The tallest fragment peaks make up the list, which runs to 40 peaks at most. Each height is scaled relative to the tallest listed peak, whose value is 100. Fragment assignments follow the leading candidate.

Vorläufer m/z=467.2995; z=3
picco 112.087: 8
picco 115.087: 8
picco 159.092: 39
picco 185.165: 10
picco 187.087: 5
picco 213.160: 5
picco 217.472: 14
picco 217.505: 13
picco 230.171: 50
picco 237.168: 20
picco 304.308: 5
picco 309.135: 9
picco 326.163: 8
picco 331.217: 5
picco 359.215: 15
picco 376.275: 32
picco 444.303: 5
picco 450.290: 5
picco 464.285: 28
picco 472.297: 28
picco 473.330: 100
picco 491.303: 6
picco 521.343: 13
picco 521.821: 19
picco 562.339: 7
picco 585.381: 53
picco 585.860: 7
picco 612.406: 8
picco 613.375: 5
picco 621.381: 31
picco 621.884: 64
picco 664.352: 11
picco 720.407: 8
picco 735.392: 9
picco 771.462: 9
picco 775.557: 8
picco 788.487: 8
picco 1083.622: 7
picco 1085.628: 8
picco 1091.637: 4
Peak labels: 376.275 y1, 473.330 y2, 237.168 y2^2, 521.343 y6^2, 359.215 b1, 472.297 b2, 585.381 b3, 771.462 b4, 464.285 b5^2, 612.406 y3-17, 331.217 a1, 444.303 a2, 112.087 immonium R-17, 159.092 immonium W, 230.171 tag ion
Candidate peptides:
#1 (+229.16)-EILWRPK(+229.16) - secure, 99%
Formula: C61[13C]8H112N14[15N]2O14 | Cleavages seen: 6 of 6 | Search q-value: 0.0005 | Precursor neutral mass: 1398.877 Da

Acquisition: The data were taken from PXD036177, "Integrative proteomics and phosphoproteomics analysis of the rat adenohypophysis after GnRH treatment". Material from Rattus norvegicus was analysed. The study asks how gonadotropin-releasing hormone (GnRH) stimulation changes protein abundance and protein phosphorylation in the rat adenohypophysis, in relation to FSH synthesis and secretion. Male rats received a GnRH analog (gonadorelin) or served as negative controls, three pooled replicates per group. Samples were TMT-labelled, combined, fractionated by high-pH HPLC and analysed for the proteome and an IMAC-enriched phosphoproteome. Sample details: material: adenohypophysis; multiplexed conditions: negative control and GnRH (gonadorelin) treated. Digest: trypsin. Spectra from Q Exactive HF, fragmentation method HCD.